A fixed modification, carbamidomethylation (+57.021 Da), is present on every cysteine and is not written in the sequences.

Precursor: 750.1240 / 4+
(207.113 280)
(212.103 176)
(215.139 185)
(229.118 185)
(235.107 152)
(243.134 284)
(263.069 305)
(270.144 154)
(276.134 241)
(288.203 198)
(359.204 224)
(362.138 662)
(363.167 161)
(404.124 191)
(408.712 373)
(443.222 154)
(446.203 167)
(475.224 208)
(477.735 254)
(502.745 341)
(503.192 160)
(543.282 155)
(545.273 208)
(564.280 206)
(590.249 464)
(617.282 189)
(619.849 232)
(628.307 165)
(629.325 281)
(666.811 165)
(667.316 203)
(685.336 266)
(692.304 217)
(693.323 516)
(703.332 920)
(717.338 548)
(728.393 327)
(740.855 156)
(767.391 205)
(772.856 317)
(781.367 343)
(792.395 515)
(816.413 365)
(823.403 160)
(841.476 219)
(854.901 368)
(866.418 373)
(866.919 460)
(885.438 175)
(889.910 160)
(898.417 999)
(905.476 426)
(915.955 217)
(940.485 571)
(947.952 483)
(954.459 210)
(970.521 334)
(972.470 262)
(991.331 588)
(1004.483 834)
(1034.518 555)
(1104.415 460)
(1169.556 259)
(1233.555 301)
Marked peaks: 359.204 y3 | 692.304 y6 | 1004.483 y9 | 502.745 y9++ | 1233.555 y11 | 617.282 y11++ | 666.811 y12++ | 717.338 y13++ | 781.367 y14++ | 854.901 y15++ | 898.417 y16++ | 947.952 y17++ | 263.069 b2 | 362.138 b3 | 475.224 b4 | 590.249 b5 | 703.332 b6 | 816.413 b7 | 628.307 y6-CH4SO | 940.485 y9-CH4SO | 1169.556 y11-CH4SO | 685.336 y13-CH4SO++ | 772.856 y14-NH3++ | 866.418 y16-CH4SO++ | 889.910 y16-NH3++ | 915.955 y17-CH4SO++ | 885.438 b8-H2O | 972.470 b9-H2O | 207.113 int(SF-CO) | 229.118 int(LD) | 235.107 int(SF) | 276.134 int(FQ) | 363.167 int(SFQ) | 443.222 int(QTVN) | 667.316 y12++ M+1 | 866.919 y16-CH4SO++ M+1
Proposed sequence: M(ox)DVLDLLSSLVSFQTVNDPSKGEM(ox)PSR 0.99
Mods: oxidation on M1 and oxidation on M24
Molecular formula: C127H209N33O46S2
Calculated monoisotopic mass: 2996.4471 Da
Mass error: +6.6 ppm
Cleavages seen: 16 of 26
Source protein: Succinyl-diaminopimelate desuccinylase (COPRO5265_1515, B5Y693)
Residues: 1-27
Organism: Coprothermobacter proteolyticus
Stretches of unproven order: M1-D2, S8-L10, N17-D18, P19-K21, G22-M24, P25-R27

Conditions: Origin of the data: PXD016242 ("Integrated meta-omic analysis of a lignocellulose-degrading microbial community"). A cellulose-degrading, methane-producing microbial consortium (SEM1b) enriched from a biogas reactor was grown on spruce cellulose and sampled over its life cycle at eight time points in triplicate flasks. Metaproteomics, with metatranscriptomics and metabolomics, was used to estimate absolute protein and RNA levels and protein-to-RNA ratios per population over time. Sample details: organism: SEM1b microbial consortium (Ruminiclostridium thermocellum, Coprothermobacter proteolyticus, Methanothermobacter thermautotrophicus and others); material: cells from culture; medium: spruce cellulose medium; time: 23 h. The peptides result from digestion with trypsin. For these measurements the instrument was Q Exactive and fragmentation was done by HCD.